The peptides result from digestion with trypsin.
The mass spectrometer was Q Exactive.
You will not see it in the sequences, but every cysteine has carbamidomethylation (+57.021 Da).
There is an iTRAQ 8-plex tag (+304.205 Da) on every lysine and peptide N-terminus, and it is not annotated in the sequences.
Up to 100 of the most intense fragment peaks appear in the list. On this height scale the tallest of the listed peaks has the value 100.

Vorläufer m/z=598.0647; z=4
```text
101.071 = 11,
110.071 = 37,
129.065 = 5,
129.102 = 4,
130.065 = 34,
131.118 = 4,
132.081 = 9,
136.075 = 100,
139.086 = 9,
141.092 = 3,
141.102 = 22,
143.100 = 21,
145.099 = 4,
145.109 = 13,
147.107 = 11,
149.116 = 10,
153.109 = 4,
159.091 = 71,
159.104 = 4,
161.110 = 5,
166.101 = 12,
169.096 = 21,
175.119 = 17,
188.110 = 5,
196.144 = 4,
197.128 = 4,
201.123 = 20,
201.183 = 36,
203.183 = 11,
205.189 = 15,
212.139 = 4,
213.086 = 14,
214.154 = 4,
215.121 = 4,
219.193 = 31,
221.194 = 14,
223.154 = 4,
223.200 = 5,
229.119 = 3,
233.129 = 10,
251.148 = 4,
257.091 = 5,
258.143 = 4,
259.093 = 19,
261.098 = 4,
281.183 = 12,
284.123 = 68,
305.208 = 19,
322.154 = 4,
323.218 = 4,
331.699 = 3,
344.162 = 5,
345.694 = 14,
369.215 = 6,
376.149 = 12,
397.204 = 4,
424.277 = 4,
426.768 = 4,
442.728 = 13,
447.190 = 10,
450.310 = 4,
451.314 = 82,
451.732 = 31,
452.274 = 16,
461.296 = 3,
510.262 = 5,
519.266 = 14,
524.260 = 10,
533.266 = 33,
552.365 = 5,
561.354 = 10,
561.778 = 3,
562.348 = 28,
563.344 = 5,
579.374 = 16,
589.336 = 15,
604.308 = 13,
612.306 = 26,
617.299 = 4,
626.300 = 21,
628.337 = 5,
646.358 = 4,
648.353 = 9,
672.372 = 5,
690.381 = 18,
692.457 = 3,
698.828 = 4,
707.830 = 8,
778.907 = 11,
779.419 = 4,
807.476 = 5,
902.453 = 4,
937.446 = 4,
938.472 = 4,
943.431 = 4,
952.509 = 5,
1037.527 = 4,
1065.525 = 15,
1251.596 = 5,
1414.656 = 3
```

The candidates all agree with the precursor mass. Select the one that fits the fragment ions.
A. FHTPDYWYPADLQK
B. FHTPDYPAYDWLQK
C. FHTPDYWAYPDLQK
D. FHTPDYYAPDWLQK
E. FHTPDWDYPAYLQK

Final answer: A, FHTPDYWYPADLQK.

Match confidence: 99%
Fragment annotation: 451.314: y1; 579.374: y2; 692.457: y3; 807.476: y4; 452.274: b1; 589.336: b2; 690.381: b3; 345.694: b3++; 902.453: b5; 451.732: b5++; 1065.525: b6; 533.266: b6++; 1251.596: b7; 626.300: b7++; 1414.656: b8; 707.830: b8++; 562.348: y2-NH3; 672.372: b3-H2O; 442.728: b5-H2O++; 524.260: b6-H2O++; 617.299: b7-H2O++; 698.828: b8-H2O++; 424.277: a1; 1037.527: a6; 141.102: int. PA-CO; 169.096: int. PA; 213.086: int. PD; 284.123: int. PAD; 376.149: int. PDY; 397.204: int. PADL; 101.071: imm(Q); 110.071: imm(H); 136.075: imm(Y); 159.091: imm(W); 305.208: cleaved tag